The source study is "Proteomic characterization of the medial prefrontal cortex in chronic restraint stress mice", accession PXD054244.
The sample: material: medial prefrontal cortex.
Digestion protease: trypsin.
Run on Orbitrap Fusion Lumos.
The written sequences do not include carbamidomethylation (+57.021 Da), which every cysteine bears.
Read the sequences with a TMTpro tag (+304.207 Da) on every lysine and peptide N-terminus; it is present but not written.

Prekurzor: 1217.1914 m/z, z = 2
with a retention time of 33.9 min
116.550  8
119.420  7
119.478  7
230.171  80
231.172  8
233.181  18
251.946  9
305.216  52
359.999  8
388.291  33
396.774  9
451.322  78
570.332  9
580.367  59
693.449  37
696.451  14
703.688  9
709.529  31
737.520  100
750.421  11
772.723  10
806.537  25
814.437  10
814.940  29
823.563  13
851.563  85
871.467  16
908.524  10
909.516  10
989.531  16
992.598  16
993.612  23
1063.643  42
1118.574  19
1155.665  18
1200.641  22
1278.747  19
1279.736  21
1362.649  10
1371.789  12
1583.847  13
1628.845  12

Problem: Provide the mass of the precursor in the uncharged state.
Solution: 2432.368 Da, i.e. (m/z − 1.00728) × 2.

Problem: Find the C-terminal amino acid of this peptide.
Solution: Lysine, K.

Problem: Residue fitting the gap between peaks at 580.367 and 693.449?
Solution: Observed 113.082, residue mass 113.084, matched to leucine or isoleucine (L/I).

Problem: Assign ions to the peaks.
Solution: 451.322 -> y1+; 580.367 -> y2+; 693.449 -> y3+; 806.537 -> y4+; 992.598 -> y6+; 1155.665 -> y7+; 737.520 -> b1+; 851.563 -> b2+; 1063.643 -> b4+; 1278.747 -> b6+; 814.437 -> b9++; 709.529 -> a1+; 823.563 -> a2+; 305.216 -> cleaved tag

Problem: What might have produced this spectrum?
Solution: KNPDSQYGELIEK
Match probability: 90%

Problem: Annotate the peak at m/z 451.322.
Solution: For m/z 451.322, the assignment is y1+: the last residue (K), charge 1+.

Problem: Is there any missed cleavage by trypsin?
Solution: The peptide has 1, after K1.

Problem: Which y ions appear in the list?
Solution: y1, y2, y3, y4, y6 and y7.

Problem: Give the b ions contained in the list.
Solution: b1, b2, b4, b6 and b9.